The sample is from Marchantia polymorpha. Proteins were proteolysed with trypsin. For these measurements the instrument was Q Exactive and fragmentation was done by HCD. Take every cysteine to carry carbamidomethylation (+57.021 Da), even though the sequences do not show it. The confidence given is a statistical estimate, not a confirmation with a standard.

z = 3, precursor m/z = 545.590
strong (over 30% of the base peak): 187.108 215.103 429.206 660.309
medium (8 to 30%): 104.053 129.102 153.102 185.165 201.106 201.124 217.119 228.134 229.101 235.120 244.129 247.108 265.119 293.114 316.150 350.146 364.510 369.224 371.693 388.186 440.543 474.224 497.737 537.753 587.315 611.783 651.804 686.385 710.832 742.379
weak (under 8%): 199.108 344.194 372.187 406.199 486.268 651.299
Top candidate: DVTPMPHN(+0.98)GCRPPR, 99%
Modified residues: deamidation on N8 | Chemical formula: C67H107N23O21S2 | Theoretical neutral mass: 1633.7453 Da | Share of listed intensity explained: 66% | From protein: Small ribosomal subunit protein uS11c (rps11, P06364) | Position in protein: 113-126 | Taxon: Marchantia polymorpha | Residues whose order the peaks leave open: D1-V2, M5-P6, G9-R11, P12-R14
Assignments: 187.108 is a_2 | 660.309 is y_11++ | 215.103 is b_2 | 429.206 is y_7++ | 371.693 is y_6++ | 201.106 is int. PM-CO | 316.150 is b_3 | 611.783 is y_10++ | 229.101 is int. PM | 201.124 is int. VT | 742.379 is y_6 | 710.832 is y_12++ | 235.120 is int. PH | 440.543 is y_11+++ | 369.224 is y_3 | 474.224 is y_12+++ | 350.146 is int. PHN(+0.98) | 537.753 is y_9-NH3++ | 104.053 is Imm-M | 497.737 is y_8++ | 199.108 is int. TP